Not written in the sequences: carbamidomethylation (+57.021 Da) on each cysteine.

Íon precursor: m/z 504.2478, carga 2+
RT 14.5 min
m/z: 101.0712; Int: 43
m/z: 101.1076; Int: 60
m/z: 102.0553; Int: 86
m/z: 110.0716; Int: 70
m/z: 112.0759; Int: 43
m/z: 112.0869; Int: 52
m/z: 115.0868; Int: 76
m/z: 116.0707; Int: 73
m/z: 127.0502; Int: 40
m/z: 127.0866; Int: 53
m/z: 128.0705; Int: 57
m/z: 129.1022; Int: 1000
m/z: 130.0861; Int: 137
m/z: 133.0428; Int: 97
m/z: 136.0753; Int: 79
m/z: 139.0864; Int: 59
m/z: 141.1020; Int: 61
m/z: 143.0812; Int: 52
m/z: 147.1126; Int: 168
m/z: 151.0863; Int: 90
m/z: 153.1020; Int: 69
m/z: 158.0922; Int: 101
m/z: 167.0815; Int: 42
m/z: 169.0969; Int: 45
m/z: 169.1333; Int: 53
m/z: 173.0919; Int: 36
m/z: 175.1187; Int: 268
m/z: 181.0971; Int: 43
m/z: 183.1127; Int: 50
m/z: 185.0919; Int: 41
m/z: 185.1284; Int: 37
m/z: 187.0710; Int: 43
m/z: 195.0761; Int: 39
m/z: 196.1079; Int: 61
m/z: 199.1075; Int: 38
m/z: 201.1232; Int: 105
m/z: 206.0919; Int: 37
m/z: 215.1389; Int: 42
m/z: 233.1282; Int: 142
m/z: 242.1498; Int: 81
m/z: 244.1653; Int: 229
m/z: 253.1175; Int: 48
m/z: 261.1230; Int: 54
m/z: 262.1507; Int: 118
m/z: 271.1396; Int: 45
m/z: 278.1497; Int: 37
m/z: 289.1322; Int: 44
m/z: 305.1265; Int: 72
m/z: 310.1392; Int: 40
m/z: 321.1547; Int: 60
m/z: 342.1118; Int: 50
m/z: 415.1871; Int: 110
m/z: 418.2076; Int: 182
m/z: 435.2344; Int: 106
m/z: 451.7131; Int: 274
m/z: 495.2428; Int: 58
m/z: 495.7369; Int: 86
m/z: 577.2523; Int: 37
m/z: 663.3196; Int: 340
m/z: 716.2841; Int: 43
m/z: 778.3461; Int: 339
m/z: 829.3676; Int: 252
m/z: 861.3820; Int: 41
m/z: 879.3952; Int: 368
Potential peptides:
1. KTDGGNPYR [confident]
Formula: C42H66N14O15
Theoretical neutral mass: 1006.4832 Da
Error: -2.1 ppm
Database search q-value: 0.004
Measured neutral mass: 1006.481 Da
Residues whose order the peaks leave open: G4-N6, P7-Y8
Fragment matches:
879.3952 → y8
663.3196 → y6
778.3461 → y7
175.1187 → y1
418.2076 → y3-NH3
435.2344 → y3
158.0922 → y1-NH3
495.7369 → p-NH3++
136.0753 → imm. Y
321.1547 → y2-NH3
101.1076 → a1
495.2428 → p-H2O++
112.0869 → imm. R-NH3
861.3820 → y8-H2O

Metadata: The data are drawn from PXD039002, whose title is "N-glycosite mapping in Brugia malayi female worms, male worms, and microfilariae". In terms of species, the sample is from Brugia malayi. Experimental condition: material: microfilariae; time: microfilariae; treatment: PNGase F deglycosylation in 18O water; extract: total tryptic peptides (no enrichment). Protease for the digest: trypsin. These are HCD spectra acquired on Q Exactive.